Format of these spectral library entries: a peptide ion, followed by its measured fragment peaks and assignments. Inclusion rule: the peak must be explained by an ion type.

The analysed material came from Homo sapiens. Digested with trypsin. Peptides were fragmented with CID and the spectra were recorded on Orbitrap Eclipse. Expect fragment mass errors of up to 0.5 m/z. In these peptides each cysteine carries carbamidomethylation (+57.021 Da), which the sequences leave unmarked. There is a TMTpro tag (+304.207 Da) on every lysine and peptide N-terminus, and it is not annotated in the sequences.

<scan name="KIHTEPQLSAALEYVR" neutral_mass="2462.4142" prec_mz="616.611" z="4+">
<mz_values>437.36 494.37 519.40 544.92 548.38 595.75 600.53 609.45 676.54 679.54 680.56 722.13 750.55 751.52 778.54 821.69 857.68 893.24 908.65 909.67 1021.81 1070.93 1071.89 1072.88 1246.93</mz_values>
<intensity_values>191 317 999 259 463 971 503 792 197 530 63 246 651 78 216 565 74 119 831 89 359 94 136 63 76</intensity_values>
<annotation>"y3" "b3 2+" "b8 3+" "b4 2+" "y4-H2O" "b11 3+" "b5-H2O 2+" "b5 2+" "b13 3+" "y5" "y5 iso1" "b7 2+" "y6" "y6 iso1" "b8 2+" "y7" "b10 2+" "b11 2+" "y8" "y8 iso1" "y9" "b4-H2O" "b4-NH3" "b4-NH3 iso1" "y11"</annotation>
</scan>
P(correct): 99%

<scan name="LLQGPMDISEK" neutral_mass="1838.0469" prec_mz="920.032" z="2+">
<mz_values>390.39 418.38 451.37 531.54 532.50 580.64 659.58 660.53 667.54 716.66 717.54 780.61 781.62 895.50 1059.79 1123.81 1180.87 1260.04 1291.88 1370.84 1388.88 1421.97</mz_values>
<intensity_values>405 501 600 768 303 206 999 479 681 364 165 939 534 172 612 242 717 146 277 151 185 422</intensity_values>
<annotation>"a1" "b1" "y1" "b2" "b2 iso1" "y2" "b3" "b3 iso1" "y3" "b4" "b4 iso1" "y4" "y4 iso1" "y5" "b7" "y7" "y8" "b9" "y9-NH3" "b10-H2O" "b10" "y10"</annotation>
</scan>
P(correct): 99%

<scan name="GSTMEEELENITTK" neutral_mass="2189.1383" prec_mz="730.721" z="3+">
<mz_values>451.40 452.34 534.92 552.51 553.52 591.30 653.60 654.59 655.90 681.50 713.03 755.55 766.57 769.52 811.13 820.14 861.57 863.64 880.68 939.64 1068.66 1181.80</mz_values>
<intensity_values>376 37 151 333 39 249 787 48 188 62 258 38 55 999 147 449 454 35 54 39 126 46</intensity_values>
<annotation>"y1" "y1 iso1" "b7 2+" "y2" "y2 iso1" "b8 2+" "y3" "y3 iso1" "b9 2+" "b4" "b10 2+" "y10 2+" "y4" "b11 2+" "b12-H2O 2+" "b12 2+" "b13-H2O 2+" "y5-NH3" "y5" "b6" "b7" "b8"</annotation>
</scan>
P(correct): 99%

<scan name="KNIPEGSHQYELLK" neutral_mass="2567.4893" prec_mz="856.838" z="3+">
<mz_values>369.28 451.40 482.90 564.57 596.04 668.01 677.60 678.61 736.78 737.52 800.94 803.41 806.73 807.70 936.79 964.84 965.83 969.76 970.76 1003.48 1097.81 1098.82 1190.85 1335.07 1605.14</mz_values>
<intensity_values>89 489 214 331 304 165 306 127 352 76 999 302 327 190 142 414 220 439 304 551 220 81 268 150 127</intensity_values>
<annotation>"b1 2+" "y1" "b3 2+" "y2" "b5 2+" "b7 2+" "y3" "y3 iso1" "b8 2+" "b1" "b9 2+" "y11 2+" "y4" "y4 iso1" "a3" "b3" "b3 iso1" "y5" "y5 iso1" "b12 2+" "y6" "y6 iso1" "b5" "b7" "y11"</annotation>
</scan>
P(correct): 99%

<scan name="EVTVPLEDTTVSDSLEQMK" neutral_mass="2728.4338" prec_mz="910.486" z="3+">
<mz_values>451.36 452.33 582.52 693.45 710.52 711.42 733.63 734.68 736.26 839.70 840.68 889.76 937.15 943.73 952.71 1001.73 1010.78 1039.65 1140.50 1154.91 1241.76 1242.73 1288.94 1390.06 1489.07</mz_values>
<intensity_values>635 102 585 103 262 98 899 297 817 304 128 210 199 94 92 86 89 116 999 95 205 174 96 87 208</intensity_values>
<annotation>"y1" "y1 iso1" "y2" "y3-NH3" "y3" "y3 iso1" "b4" "b4 iso1" "b11-H2O 2+" "y4" "y4 iso1" "b14 2+" "b15-H2O 2+" "b6" "y5" "b16-H2O 2+" "b16 2+" "y6" "b18 2+" "y7" "y8" "y8 iso1" "b9" "b10" "b11"</annotation>
</scan>
P(correct): 99%

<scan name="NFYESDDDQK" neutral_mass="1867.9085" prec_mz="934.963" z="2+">
<mz_values>451.55 561.42 566.40 579.46 694.60 729.50 809.59 830.48 858.58 1011.63 1060.61 1290.82 1303.69 1450.90</mz_values>
<intensity_values>131 165 217 839 588 216 510 135 347 458 362 999 287 201</intensity_values>
<annotation>"y1" "y2-H2O" "b2" "y2" "y3" "b3" "y4" "a4" "b4" "y6" "b6" "b8" "y8" "y9"</annotation>
</scan>
P(correct): 99%